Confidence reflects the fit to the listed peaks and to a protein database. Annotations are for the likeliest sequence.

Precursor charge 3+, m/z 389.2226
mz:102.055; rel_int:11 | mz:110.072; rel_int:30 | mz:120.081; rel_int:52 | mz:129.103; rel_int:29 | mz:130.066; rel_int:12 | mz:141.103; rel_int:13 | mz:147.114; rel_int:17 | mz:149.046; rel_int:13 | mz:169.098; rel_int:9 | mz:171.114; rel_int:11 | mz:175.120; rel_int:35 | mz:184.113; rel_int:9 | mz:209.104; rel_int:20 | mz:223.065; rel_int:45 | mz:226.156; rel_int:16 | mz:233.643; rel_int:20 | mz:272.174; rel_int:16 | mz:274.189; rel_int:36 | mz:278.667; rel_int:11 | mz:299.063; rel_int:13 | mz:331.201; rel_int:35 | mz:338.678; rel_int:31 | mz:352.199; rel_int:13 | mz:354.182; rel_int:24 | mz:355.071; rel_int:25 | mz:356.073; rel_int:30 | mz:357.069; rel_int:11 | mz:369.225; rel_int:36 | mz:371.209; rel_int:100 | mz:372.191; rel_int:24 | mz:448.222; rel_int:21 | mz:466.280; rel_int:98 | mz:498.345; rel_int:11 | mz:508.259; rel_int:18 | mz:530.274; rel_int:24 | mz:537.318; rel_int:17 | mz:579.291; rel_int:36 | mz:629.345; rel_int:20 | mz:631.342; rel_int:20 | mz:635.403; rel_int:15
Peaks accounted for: 175.120 y1, 233.643 y4++, 272.174 y2, 352.199 y3-NH3, 369.225 y3, 466.280 y4, 530.274 b4, 537.318 y5, 629.345 b5
Peptide matches:
1) KQSWVAPPPR: near certain
Chemical formula: C54H84N16O13
Monoisotopic mass: 1164.6404 Da
Bond coverage: 6 of 9
Protein: Dihydroxy-acid dehydratase, mitochondrial (ILV3, P39522)
Position in protein: 552-561
Precursor neutral mass: 1164.646 Da
Order not shown by the fragments: K1-W4

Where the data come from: The biological source of the sample is Saccharomyces cerevisiae. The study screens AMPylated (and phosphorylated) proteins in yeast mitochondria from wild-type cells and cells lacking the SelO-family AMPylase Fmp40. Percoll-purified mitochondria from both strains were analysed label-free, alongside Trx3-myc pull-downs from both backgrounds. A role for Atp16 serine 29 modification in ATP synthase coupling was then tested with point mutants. Sample conditions: material: mitochondria; genotype: wild type; method: Orbitrap Exploris 480, DDA positive mode. Proteins were cut into peptides with trypsin. Fragmentation = HCD.